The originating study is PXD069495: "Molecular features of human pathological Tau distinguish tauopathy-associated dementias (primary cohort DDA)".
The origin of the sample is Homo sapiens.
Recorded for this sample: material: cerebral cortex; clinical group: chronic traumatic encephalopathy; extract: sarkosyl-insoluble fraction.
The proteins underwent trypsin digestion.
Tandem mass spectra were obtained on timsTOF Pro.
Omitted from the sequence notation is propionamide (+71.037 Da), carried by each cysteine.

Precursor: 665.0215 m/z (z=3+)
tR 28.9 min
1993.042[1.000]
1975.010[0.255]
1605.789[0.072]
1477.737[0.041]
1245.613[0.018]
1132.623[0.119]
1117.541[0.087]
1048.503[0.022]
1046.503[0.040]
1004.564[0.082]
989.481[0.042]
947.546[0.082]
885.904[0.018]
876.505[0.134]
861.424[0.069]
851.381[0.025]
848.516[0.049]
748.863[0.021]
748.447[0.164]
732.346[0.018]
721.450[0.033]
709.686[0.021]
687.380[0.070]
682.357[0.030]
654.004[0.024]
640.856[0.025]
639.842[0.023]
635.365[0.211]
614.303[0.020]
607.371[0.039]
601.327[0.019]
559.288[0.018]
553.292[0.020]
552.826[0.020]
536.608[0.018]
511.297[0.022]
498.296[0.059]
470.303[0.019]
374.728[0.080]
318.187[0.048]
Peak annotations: y7+ at 687.380, y8+ +C at 861.424, y9+ +Q at 989.481, y10+ +G at 1046.503, y11+ +A at 1117.541, y12+ +Q at 1245.613, b5+ at 635.365, b5++ at 318.187, b6+ +L at 748.447, b6++ at 374.728, b7+ +Q at 876.505, b8+ +A at 947.546, b9+ +G at 1004.564, b10+ +Q at 1132.623, b12++ +CG at 682.357, b13+ +N at 1477.737, b14+ +Q at 1605.789, a5+ at 607.371, a7+ at 848.516, p+ at 1993.042
Suggested sequence: REIVHLQAGQCGNQIGAK
ID confidence: about even
Other possibilities: REIVHIQAGQCGNQIGAK, less likely